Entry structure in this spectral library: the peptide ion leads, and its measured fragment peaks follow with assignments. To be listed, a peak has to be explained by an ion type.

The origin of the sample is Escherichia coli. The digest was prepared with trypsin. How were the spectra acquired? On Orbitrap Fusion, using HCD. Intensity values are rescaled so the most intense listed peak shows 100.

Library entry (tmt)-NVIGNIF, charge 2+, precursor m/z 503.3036
120.08 , 48 [imm(F)]
166.09 , 19 [y1]
279.17 , 8 [y2]
344.22 , 16 [b1]
393.21 , 5 [y3]
415.29 , 13 [a2]
443.29 , 69 [b2]
528.38 , 7 [a3]
556.37 , 29 [b3]
613.39 , 40 [b4]
699.44 , 24 [a5]
710.41 , 4 [b5-NH3]
727.44 , 100 [b5]
Reliability: 0.95

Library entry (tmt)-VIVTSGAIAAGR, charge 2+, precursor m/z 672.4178
158.09 , 10 [y1-NH3]
175.12 , 30 [y1]
286.15 , 17 [y3-NH3]
301.25 , 74 [a1]
329.24 , 100 [b1]
357.19 , 14 [y4-NH3]
414.33 , 18 [a2]
442.33 , 68 [b2]
487.30 , 12 [y5]
541.40 , 24 [b3]
615.36 , 14 [y7]
642.45 , 13 [b4]
663.91 , 28 [p-NH3²⁺]
786.50 , 16 [b6]
803.43 , 34 [y9]
857.54 , 36 [b7]
902.51 , 39 [y10]
1015.59 , 38 [y11]
Reliability: 0.99

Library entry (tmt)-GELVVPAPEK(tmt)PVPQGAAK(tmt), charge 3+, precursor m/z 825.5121
376.28 , 24 [y1]
388.24 , 11 [a2]
400.75 , 9 [y6²⁺]
416.24 , 25 [b2]
447.32 , 16 [y2]
501.33 , 13 [a3]
518.36 , 10 [y3]
529.32 , 44 [b3]
575.38 , 17 [y4]
584.36 , 11 [int. PEK(tmt)]
600.40 , 19 [a4]
628.39 , 100 [b4]
677.44 , 25 [y9²⁺]
727.46 , 89 [b5]
739.96 , 50 [b10²⁺]
752.45 , 20 [int. PAPEK(tmt)]
780.49 , 11 [int. PEK(tmt)PV]
788.48 , 7 [b11²⁺]
790.49 , 62 [y11²⁺]
800.49 , 83 [y6]
819.83 , 8 [p-NH3³⁺]
838.02 , 40 [b12²⁺]
874.53 , 54 [y13²⁺]
895.55 , 21 [b7]
924.06 , 8 [y14²⁺]
996.61 , 40 [y8]
1748.06 , 6 [y13]
Reliability: 0.99

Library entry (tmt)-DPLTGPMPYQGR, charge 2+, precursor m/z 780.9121
158.09 , 4 [y1-NH3]
175.12 , 11 [y1]
232.14 , 4 [y2]
343.17 , 4 [y3-NH3]
345.20 , 100 [b1]
360.20 , 2 [y3]
389.18 , 11 [int. PYQ]
442.26 , 8 [b2]
527.35 , 9 [a3]
555.34 , 11 [b3]
560.28 , 4 [y10²⁺]
603.29 , 9 [y5-NH3]
620.31 , 12 [y5]
638.38 , 4 [b4-H2O]
656.39 , 8 [b4]
713.41 , 13 [b5]
772.40 , 8 [p-NH3²⁺]
810.46 , 3 [b6]
811.46 , 3 [b6 iso1]
848.41 , 7 [y7]
888.40 , 3 [y8-NH3]
905.43 , 12 [y8]
913.51 , 7 [a7]
941.50 , 12 [b7]
1006.48 , 10 [y9]
1199.60 , 6 [y11-NH3]
1216.61 , 32 [y11]
Reliability: 0.99

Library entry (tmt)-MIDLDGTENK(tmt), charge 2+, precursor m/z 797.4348
333.22 , 40 [a1]
361.22 , 79 [b1]
376.28 , 61 [y1]
446.31 , 14 [a2]
473.30 , 7 [y2-NH3]
474.30 , 30 [b2]
490.32 , 36 [y2]
503.27 , 12 [y7²⁺]
589.33 , 100 [b3]
619.37 , 13 [y3]
702.41 , 12 [b4]
720.42 , 6 [y4]
777.44 , 77 [y5]
788.93 , 71 [p-NH3²⁺]
817.44 , 53 [b5]
874.46 , 5 [b6]
975.51 , 6 [b7]
1005.54 , 28 [y7]
1104.55 , 9 [b8]
1120.57 , 15 [y8]
1218.59 , 5 [b9]
1233.65 , 10 [y9]
Reliability: 0.99